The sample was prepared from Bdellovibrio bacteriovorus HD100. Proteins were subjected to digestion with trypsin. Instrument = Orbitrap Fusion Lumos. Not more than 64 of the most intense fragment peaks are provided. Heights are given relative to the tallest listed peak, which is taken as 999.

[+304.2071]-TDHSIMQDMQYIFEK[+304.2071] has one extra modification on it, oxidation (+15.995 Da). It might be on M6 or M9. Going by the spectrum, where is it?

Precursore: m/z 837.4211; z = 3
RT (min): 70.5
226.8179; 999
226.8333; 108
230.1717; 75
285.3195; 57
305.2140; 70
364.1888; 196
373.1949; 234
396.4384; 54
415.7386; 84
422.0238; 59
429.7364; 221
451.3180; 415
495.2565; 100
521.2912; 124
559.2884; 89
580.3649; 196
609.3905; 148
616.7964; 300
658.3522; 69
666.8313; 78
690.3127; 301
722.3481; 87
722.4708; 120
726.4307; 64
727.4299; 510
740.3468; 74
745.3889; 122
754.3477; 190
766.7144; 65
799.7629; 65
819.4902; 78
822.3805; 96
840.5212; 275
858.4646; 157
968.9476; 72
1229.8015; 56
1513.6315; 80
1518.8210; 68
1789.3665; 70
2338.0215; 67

Ion evidence (b6++ at 495.2565, b7++ at 559.2884 and b8++ at 616.7964) fits M9, not M6. The modification lies on M9, hence [+304.2071]-TDHSIMQDM[+15.9949]QYIFEK[+304.2071].

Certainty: high
Fragment assignments: {"y1+": 451.3180, "y2+": 580.3649, "y3+": 727.4299, "y4+": 840.5212, "b2+": 521.2912, "b3+": 658.3522, "b4+": 745.3889, "b4++": 373.1949, "b5+": 858.4646, "b5++": 429.7364, "b6++": 495.2565, "b7++": 559.2884, "b8++": 616.7964, "b9++": 690.3127, "b10++": 754.3477, "b4-H2O++": 364.1888, "whole tag": 305.2140}